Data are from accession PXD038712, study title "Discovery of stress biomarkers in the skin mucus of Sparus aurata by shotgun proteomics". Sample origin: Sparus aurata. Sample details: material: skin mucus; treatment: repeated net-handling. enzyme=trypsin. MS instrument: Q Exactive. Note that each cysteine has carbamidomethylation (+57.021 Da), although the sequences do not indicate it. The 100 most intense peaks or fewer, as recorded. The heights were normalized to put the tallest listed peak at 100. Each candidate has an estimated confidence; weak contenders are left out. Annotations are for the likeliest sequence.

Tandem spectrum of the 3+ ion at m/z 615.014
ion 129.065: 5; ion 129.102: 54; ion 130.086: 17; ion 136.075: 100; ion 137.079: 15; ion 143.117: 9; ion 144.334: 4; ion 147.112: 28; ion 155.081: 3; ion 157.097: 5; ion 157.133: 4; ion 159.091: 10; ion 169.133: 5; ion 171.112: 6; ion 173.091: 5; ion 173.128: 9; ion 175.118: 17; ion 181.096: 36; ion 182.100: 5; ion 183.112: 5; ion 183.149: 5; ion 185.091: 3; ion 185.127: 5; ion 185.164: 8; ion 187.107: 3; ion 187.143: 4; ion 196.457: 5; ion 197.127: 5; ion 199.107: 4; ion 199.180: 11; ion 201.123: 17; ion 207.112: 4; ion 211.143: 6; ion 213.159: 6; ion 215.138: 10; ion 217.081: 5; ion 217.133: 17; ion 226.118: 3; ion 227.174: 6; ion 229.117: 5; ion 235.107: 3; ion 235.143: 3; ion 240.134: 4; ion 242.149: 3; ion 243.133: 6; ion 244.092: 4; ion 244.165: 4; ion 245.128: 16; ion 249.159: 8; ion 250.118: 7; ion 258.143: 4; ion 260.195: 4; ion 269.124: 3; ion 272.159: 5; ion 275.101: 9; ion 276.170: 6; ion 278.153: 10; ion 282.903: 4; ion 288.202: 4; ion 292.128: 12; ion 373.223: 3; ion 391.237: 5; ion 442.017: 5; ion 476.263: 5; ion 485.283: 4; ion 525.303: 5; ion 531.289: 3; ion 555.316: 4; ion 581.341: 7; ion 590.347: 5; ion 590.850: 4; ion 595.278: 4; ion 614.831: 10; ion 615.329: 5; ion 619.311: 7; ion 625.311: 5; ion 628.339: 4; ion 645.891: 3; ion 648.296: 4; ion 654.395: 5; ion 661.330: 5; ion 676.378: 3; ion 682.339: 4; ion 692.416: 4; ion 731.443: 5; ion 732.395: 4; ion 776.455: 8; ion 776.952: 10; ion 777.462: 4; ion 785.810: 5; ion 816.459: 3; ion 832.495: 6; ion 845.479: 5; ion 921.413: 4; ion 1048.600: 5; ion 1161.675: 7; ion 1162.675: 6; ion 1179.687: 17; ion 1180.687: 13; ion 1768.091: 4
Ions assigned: 147.112 y(1); 278.153 y(2); 391.237 y(3); 731.443 y(7); 832.495 y(8); 485.283 y(9)++; 1179.687 y(11); 590.347 y(11)++; 654.395 y(12)++; 776.455 y(14)++; 292.128 b(2); 129.102 y(1)-H2O; 130.086 y(1)-NH3; 373.223 y(3)-H2O; 1161.675 y(11)-H2O; 581.341 y(11)-H2O++; 275.101 b(2)-NH3; 136.075 immonium Y; 137.079 immonium Y iso1; 590.850 y(11)++ iso1; 776.952 y(14)++ iso1; 1162.675 y(11)-H2O iso1; 1180.687 y(11) iso1
Proposed sequence: YQPFKPLHTGGIIIMK (99%)
Bond coverage: 9 of 15 | From protein: 26S proteasome non-ATPase regulatory subunit 1 (PSMD1, A0A671Z475) | Protein positions: 937-952 | Organism: Sparus aurata